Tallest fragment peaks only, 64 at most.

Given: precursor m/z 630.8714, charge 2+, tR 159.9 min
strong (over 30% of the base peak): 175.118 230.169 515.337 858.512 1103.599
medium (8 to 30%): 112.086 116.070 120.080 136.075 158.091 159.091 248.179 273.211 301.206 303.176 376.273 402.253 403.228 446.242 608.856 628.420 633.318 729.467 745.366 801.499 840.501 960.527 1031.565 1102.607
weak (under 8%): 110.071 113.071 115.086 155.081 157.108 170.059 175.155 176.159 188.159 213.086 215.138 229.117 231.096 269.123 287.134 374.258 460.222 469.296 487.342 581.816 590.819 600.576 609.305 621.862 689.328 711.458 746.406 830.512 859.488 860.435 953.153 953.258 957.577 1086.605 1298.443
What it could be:
1. (+229.16)-ATLITEVER, probability 0.99
Formula: C52[13C]4H98N13[15N]O18 | Monoisotopic mass: 1259.7288 Da | Mass error: -0.4 ppm | Intensity explained: 62% | Measured neutral mass: 1259.728 Da | Order not fixed by the main ion series: none
Annotation:
m/z 175.118: y1+
m/z 230.169: whole tag
m/z 515.337: b3+
m/z 858.512: b6+
m/z 628.420: b4+
m/z 729.467: b5+
m/z 403.228: y3+
m/z 273.211: a1+
m/z 301.206: b1+
m/z 402.253: b2+
m/z 158.091: y1-NH3+
m/z 112.086: R-NH3 immonium
m/z 840.501: b6-H2O+
m/z 633.318: y5+
m/z 960.527: y8+
m/z 746.406: y6+
m/z 711.458: b5-H2O+
m/z 374.258: a2+
m/z 859.488: y7+
m/z 957.577: b7+
m/z 231.096: internal-TE
m/z 621.862: precursor-H2O++
m/z 487.342: a3+
m/z 229.117: internal-EV
m/z 157.108: y1-H2O+
m/z 287.134: y2-NH3+
m/z 215.138: internal-TL
m/z 830.512: a6+
m/z 213.086: internal-TE-H2O

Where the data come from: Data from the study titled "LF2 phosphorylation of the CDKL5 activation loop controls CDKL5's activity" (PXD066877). The sample under study is from Chlamydomonas reinhardtii. Enzymatic digestion was performed using trypsin. Fragmentation was done with HCD.